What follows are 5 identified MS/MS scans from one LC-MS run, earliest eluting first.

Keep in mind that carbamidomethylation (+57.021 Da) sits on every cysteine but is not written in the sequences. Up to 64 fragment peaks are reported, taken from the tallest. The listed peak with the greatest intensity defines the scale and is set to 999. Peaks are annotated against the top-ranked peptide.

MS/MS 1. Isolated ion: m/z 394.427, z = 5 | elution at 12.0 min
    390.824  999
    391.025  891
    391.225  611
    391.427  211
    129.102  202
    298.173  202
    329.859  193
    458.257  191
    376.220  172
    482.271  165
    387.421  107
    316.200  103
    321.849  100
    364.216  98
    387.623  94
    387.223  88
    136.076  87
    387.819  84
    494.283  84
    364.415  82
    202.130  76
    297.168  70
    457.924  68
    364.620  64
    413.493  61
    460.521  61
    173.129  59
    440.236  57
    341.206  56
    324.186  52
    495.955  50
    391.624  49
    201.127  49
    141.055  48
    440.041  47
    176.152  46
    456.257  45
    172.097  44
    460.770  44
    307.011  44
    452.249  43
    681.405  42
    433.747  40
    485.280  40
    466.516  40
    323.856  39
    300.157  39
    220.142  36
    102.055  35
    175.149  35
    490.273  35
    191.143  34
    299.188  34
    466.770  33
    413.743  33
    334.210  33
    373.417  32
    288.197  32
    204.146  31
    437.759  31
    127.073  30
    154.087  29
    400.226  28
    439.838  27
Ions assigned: a1 (102.055), b5-H2O(2+) (299.188), y3 (300.157), y9(3+) (321.849), y6(2+) (341.206), precursor-H2O(5+) (390.824), precursor-NH3(5+) (391.025), precursor-NH3(5+) isotope (391.225), precursor-NH3(5+) 2nd isotope (391.427), precursor-NH3(5+) 3rd isotope (391.624), y8(2+) (433.747), y4 (456.257), y9(2+) (482.271), b8-H2O(2+) (494.283), y6 (681.405)
Best hit: ETKKKFKDPNAPKRPPS
Match confidence: 90%
Lower-ranked matches: none close
Modifications: none; Theoretical neutral mass: 1967.0952 Da; Bonds covered: 5 of 16; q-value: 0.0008; Measured neutral mass: 1967.099 Da

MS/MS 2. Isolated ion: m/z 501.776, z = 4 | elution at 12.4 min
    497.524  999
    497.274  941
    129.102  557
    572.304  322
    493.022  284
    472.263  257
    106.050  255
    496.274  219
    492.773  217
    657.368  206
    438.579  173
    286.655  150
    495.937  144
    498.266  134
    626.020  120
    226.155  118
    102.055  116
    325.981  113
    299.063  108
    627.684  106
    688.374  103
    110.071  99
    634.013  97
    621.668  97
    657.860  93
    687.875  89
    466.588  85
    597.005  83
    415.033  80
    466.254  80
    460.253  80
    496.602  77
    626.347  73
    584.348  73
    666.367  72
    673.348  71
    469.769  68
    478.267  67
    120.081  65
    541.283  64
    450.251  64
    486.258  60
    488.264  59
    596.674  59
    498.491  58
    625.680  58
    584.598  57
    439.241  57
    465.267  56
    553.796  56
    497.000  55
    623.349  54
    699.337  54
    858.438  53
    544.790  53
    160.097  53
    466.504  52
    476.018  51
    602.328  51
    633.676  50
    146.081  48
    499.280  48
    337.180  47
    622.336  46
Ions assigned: a1 (102.055), y1 (106.050), imm(F) (120.081), PK internal (226.155), y6(2+) (286.655), y7(2+) (337.180), b12(3+) (478.267), precursor-H2O(4+) (497.274), precursor-NH3(4+) (497.524), b9-H2O(2+) (544.790), b9(2+) (553.796), y6 (572.304), y16(3+) (596.674), y16(3+) isotope (597.005), b10(2+) (602.328), y17(3+) (625.680), y17(3+) isotope (626.020), b17(3+) (633.676), b17(3+) isotope (634.013), b11-H2O(2+) (657.368), b11-NH3(2+) (657.860), b11(2+) (666.367), y7 (673.348)
Best hit: ESFKKQEKTPKTPKGPSS
Match confidence: 90%
Lower-ranked matches: none close
Modifications: none; Theoretical neutral mass: 2003.0688 Da; Bonds covered: 7 of 17; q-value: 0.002; Measured neutral mass: 2003.075 Da

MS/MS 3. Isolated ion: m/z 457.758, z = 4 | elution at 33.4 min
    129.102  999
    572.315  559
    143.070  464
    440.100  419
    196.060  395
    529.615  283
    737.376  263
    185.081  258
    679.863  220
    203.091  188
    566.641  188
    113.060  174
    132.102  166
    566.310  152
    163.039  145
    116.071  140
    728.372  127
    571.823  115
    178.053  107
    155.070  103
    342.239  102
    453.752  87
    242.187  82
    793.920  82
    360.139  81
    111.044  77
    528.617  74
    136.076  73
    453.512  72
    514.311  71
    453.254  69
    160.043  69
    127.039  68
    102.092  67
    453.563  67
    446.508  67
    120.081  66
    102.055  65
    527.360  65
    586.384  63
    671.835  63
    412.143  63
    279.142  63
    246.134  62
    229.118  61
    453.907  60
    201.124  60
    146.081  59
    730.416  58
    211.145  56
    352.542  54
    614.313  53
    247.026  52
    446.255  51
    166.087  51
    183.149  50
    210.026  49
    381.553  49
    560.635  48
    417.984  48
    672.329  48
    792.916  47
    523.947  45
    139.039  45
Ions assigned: imm(E) (102.055), y1 (132.102), b2 (242.187), y3 (342.239), y10(3+) (381.553), precursor-H2O(4+) (453.254), b12(3+) (453.563), y9(2+) (514.311), y5 (527.360), b14(3+) (528.617), y14(3+) (529.615), b15(3+) (566.310), b15(3+) isotope (566.641), y10(2+) (571.823), y15(3+) (572.315), y12(2+) (679.863), y13-H2O(2+) (728.372), y13(2+) (737.376), y14(2+) (793.920)
Best hit: IKLDSEDKDKEGKPLL
Match confidence: 99%
Lower-ranked matches: none close
Modifications: none; Theoretical neutral mass: 1826.9989 Da; Bonds covered: 11 of 15; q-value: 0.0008; Measured neutral mass: 1827.003 Da

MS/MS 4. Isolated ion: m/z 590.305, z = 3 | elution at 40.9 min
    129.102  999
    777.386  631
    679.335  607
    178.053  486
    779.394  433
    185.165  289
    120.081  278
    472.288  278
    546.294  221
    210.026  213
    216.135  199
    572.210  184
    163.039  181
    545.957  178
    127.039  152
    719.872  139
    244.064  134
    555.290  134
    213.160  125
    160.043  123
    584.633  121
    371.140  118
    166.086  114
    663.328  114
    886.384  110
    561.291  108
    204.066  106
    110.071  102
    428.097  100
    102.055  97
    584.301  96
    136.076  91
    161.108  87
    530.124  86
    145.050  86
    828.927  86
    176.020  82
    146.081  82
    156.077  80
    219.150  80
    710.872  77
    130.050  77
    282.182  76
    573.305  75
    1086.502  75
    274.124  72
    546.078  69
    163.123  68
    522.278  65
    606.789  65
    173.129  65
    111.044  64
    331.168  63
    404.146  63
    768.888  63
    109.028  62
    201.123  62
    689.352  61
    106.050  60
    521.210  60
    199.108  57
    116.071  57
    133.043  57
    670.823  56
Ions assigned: y1 (106.050), imm(F) (120.081), imm(C(cam)) (133.043), b3(2+) (166.086), b2-NH3 (199.108), b2 (216.135), b3 (331.168), y14(3+) (561.291), precursor-H2O(3+) (584.301), precursor-NH3(3+) (584.633), y10(2+) (606.789), y11(2+) (663.328), y6 (679.335), y12-H2O(2+) (710.872), y12(2+) (719.872), y13(2+) (777.386)
Best hit: SKDLLFRDDTKCLAS
Match confidence: 90%
Lower-ranked matches: none close
Modifications: only the fixed ones; Theoretical neutral mass: 1767.8825 Da; Bonds covered: 7 of 14; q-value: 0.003; Measured neutral mass: 1767.893 Da

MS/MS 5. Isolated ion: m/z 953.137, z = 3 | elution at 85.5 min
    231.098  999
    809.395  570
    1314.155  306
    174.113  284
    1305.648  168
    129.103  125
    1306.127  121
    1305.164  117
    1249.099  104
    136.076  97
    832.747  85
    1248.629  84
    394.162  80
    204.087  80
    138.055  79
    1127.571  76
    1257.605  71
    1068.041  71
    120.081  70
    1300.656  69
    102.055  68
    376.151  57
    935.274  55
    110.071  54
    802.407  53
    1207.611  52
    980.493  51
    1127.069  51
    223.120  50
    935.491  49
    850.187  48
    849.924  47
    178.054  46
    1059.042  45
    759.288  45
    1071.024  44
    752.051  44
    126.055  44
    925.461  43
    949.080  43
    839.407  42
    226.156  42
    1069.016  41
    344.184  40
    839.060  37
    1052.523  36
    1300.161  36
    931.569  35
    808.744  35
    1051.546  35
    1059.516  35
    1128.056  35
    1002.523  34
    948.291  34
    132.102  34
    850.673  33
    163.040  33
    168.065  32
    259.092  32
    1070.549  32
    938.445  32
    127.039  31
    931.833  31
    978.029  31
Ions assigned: a1 (102.055), imm(H) (110.071), imm(F) (120.081), imm(Y) (136.076), PK internal (226.156), b2 (231.098), y3 (344.184), b3-H2O (376.151), b3 (394.162), b19(2+) (1127.069), b19(2+) isotope (1127.571), b21-NH3(2+) (1249.099), b21(2+) (1257.605), b22-H2O(2+) (1305.164), b22-NH3(2+) (1305.648), b22(2+) (1314.155)
Best hit: ETYVPKAFDEKLFTFHADICTLPD
Match confidence: 85%
Lower-ranked matches: none close
Modifications: only the fixed ones; Theoretical neutral mass: 2856.3680 Da; Bonds covered: 5 of 23; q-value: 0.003; Measured neutral mass: 2856.389 Da

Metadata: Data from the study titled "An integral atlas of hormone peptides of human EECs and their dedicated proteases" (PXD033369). This one is from Homo sapiens. Recorded for this sample: genotype: CPE knockout. No protease digestion was performed before the peptides were measured. Data were collected on Orbitrap Exploris 480.